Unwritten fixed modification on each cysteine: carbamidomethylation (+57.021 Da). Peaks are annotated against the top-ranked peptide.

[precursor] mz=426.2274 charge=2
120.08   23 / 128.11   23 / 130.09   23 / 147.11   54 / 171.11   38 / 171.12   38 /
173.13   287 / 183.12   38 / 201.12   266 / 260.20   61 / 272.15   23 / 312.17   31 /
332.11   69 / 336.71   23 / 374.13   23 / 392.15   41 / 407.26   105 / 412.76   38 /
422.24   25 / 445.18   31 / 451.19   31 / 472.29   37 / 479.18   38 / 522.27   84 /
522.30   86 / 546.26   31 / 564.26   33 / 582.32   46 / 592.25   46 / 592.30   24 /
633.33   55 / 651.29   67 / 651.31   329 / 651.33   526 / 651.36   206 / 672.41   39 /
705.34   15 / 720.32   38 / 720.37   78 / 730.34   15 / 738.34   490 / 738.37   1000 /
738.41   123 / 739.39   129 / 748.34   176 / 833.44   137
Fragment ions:
  120.08 immonium F
  130.09 y1-NH3
  147.11 y1
  173.13 a2
  183.12 b2-H2O
  201.12 b2
  260.20 y2
  332.11 internal-SED
  374.13 internal-EDF-H2O
  392.15 internal-EDF
  407.26 y3
  445.18 b4
  479.18 internal-SEDF
  522.30 y4
  564.26 a5
  592.25 b5
  633.33 y5-H2O
  651.33 y5
  705.34 b6
  720.37 y6-H2O
  738.37 y6
Likeliest peptide: LSEDFLK - 0.99
Calculated mass: 850.4436 Da
Precursor error: -4.0 ppm
Intensity explained: 56%
Measured neutral mass: 850.440 Da
Order not shown by the fragments: none

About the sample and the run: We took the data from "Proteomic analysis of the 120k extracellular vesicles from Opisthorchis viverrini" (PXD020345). Sampled organism(s): Opisthorchis viverrini. Conditions of this sample: material: 120k extracellular vesicles from adult worm excretory/secretory products; medium: RPMI 1640 with 1% glucose; extract: intravesicular cargo proteins (sonication release); fraction: gel slice 2. The peptides result from digestion with trypsin. The instrument in this experiment was TripleTOF 6600.